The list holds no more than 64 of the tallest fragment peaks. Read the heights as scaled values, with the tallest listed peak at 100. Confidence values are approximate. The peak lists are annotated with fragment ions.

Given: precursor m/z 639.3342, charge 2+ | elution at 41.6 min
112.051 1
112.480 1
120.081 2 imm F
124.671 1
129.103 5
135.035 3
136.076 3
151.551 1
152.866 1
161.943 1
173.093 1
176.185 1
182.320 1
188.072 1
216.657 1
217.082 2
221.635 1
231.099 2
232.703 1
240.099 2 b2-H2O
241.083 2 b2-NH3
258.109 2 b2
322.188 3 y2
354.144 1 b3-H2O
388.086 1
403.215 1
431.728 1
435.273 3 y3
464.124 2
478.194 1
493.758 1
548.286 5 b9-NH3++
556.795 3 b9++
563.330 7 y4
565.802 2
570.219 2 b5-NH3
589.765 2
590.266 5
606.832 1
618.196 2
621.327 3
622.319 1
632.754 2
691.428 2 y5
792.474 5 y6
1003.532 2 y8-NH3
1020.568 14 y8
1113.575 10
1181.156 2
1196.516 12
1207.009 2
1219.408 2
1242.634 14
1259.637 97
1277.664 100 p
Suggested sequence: QENNTKQLRF (99%)
PTMs: none
Formula: C54H88N18O18
Monoisotopic mass: 1276.6524 Da
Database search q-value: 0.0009
Organism: Homo sapiens
Order not fixed by the main ion series: Q1-E2

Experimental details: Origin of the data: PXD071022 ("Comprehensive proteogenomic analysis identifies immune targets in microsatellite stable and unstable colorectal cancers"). The sample was obtained from Homo sapiens. Sample conditions: material: primary tumor tissue (colon); clinical group: colorectal signet ring cell carcinoma; extract: HLA class I peptides (W6/32 immunoprecipitation). These peptides were analyzed without prior protease digestion. Instrument | Orbitrap Ascend.